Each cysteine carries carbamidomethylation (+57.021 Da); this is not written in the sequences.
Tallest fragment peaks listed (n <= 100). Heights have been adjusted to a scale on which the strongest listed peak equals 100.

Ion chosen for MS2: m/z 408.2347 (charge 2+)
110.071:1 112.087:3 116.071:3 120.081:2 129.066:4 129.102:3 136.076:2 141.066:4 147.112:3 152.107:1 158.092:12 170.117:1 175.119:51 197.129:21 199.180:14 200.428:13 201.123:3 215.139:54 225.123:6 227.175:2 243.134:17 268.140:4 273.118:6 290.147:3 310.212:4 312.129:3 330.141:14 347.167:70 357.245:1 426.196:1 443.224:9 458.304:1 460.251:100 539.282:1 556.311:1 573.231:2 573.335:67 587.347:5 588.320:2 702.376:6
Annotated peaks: no assignments
Putative IDs: no reliable match
Measured neutral mass: 814.455 Da

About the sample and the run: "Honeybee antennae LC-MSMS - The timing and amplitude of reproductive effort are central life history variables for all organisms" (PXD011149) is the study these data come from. The origin of the sample is Apis mellifera. For digestion, trypsin was used. The experiment used Q Exactive as its mass spectrometer.